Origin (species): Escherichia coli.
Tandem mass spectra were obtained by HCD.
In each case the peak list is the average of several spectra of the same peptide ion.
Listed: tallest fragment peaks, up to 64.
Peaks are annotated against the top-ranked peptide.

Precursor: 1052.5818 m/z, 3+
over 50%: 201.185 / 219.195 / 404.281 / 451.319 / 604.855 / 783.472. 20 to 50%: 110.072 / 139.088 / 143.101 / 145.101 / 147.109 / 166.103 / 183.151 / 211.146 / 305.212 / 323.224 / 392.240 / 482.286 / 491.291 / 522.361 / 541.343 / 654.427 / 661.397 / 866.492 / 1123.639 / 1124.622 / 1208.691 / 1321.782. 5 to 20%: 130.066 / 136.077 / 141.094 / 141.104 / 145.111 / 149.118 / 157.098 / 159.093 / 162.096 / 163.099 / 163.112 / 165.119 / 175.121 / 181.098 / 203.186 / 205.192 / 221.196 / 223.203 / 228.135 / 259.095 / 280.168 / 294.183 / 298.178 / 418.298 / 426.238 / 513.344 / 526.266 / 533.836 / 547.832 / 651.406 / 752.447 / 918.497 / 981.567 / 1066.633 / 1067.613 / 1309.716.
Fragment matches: y_1 +K[iTRAQ8plex] 451.319, y_2 +A 522.361, y_3 +E 651.406, y_4 +T 752.447, y_5 +N 866.492, y_8 +GSI 1123.639, y_9 +W 1309.716, b_1 +[iTRAQ8plex]-V 404.281, b_2 +H 541.343, b_3 +L 654.427, b_4 +E 783.472, b_4^2+ 392.240, b_6 +PT 981.567, b_6^2+ 491.291, b_7^2+ +I 547.832, b_8 +N 1208.691, b_8^2+ 604.855, b_9 +L 1321.782, b_9^2+ 661.397, b_6-H2O^2+ 482.286, a_2 513.344, int. LP-CO 183.151, int. LP 211.146, int. IN 228.135, int. PLS-H2O 280.168, int. PLS 298.178, int. PTIN 426.238, int. PLSNN 526.266, imm H 110.072, imm W 159.093, whole tag 305.212
Proposed sequence: [iTRAQ8plex]-VHLEPTINLPLSNNWGSINTEAK[iTRAQ8plex]
ID confidence: high, 99%
PTMs: an iTRAQ 8-plex tag on the N-terminus and an iTRAQ 8-plex tag on K23; Molecular formula: C127[13C]14H227N37[15N]2O42; Source protein: LPS-assembly protein LptD (lptD, P31554); Position in protein: 430-452; Organism: Escherichia coli